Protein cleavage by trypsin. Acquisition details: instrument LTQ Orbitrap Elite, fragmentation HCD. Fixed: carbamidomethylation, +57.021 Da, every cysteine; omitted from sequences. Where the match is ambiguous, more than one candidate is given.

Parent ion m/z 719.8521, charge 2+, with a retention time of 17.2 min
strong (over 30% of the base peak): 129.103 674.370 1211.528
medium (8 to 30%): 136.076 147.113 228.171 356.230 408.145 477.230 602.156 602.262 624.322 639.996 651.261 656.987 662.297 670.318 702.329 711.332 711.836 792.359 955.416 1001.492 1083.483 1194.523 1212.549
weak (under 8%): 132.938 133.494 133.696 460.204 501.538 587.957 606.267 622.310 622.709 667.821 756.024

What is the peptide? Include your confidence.
VKQQYWEQSDK (99%)

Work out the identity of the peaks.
{"129.103": "y1-H2O", "1211.528": "y9", "670.318": "y10++", "1194.523": "y9-NH3", "955.416": "y7", "1083.483": "y8", "792.359": "y6", "228.171": "b2", "356.230": "b3", "477.230": "y4", "711.836": "precursor-NH3++ M+1", "147.113": "y1", "136.076": "imm Y", "711.332": "precursor-NH3++", "606.267": "y5", "460.204": "y4-NH3"}

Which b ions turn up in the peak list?
b2 and b3.

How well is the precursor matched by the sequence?
A theoretical m/z of 719.8517 puts the error at +0.6 ppm.